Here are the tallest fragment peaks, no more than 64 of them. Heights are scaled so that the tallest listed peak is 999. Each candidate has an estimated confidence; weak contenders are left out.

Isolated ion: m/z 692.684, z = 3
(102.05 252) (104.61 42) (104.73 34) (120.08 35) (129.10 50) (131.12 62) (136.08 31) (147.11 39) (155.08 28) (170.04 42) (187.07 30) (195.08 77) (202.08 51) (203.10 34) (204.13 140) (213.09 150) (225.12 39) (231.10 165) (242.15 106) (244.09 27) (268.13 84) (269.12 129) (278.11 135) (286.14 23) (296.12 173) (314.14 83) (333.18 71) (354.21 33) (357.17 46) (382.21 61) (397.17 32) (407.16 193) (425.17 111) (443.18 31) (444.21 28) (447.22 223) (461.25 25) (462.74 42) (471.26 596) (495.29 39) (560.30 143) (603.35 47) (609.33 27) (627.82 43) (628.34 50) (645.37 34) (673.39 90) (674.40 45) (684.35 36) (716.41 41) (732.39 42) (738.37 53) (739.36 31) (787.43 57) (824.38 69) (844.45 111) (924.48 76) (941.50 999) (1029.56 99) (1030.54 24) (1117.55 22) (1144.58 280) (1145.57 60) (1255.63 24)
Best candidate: SNVTTSQAAVSNAEAALNTAR
Posterior probability: 0.90
Elemental formula: C83H142N28O34 | Bond coverage: 6 of 20 | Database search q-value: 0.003 | Taxon: Bacteroides intestinalis | Measured neutral mass: 2075.030 Da
Peaks accounted for: E immonium at 102.05; b2 at 202.08; y4 at 461.25; y6-NH3 at 628.34; y6 at 645.37; y7 at 716.41; y10 at 1030.54; y11 at 1117.55
Probably mixed in: IQDSPIESVEIR, charge 2, m/z 693.37; its peaks: b2 at 242.15; b4 at 444.21; y5 at 603.35; y6 at 732.39; y9 at 1029.56; y10 at 1144.58

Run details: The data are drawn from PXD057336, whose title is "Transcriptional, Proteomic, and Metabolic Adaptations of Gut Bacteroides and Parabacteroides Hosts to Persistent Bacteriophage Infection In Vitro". The peptides result from digestion with trypsin. Spectra were acquired by HCD fragmentation; the instrument was Orbitrap Exploris 480.